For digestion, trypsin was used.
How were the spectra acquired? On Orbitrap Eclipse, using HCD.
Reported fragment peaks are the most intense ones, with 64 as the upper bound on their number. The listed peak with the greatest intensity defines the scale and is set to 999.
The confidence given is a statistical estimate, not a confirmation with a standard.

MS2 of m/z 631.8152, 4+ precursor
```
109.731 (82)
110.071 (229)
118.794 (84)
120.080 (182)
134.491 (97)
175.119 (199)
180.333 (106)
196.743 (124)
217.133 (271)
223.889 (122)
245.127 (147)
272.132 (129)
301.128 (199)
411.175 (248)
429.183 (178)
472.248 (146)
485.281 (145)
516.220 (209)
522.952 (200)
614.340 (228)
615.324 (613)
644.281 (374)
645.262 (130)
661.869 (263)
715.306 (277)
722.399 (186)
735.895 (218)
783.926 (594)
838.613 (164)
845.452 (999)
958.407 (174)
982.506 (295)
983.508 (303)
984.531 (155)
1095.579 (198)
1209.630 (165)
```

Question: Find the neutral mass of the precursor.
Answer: (m/z − 1.00728) × 4 = 2523.232 Da.

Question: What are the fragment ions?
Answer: 845.452 is y(7), 783.926 is y(13)++, 644.281 is b(5), 983.508 is y(8) isotope, 982.506 is y(8), 715.306 is b(6), 661.869 is y(11)++, 411.175 is b(3)-H2O, 110.071 is H immonium, 516.220 is b(4), 522.952 is y(13)+++, 175.119 is y(1), 301.128 is b(2), 1095.579 is y(9), 722.399 is internal PFLNLH, 120.080 is F immonium, 429.183 is b(3), 958.407 is b(8), 1209.630 is y(10), 245.127 is y(4)-NH3++

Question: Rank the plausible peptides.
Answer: HYQSQAQDPFLNLHPEISMLR (confident)

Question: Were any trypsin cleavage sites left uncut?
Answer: No, none.

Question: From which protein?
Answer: Cell division protein FtsZ homolog 2-1, chloroplastic (FTSZ2-1, O82533), residues 64 to 84; number of other genes with the same peptide: 1.

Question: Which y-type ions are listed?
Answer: y1, y7, y8, y9, y10, y11 and y13.

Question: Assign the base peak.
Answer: Identity of m/z 845.452: y(7) - the last 7 residues (PEISMLR), charge 1+.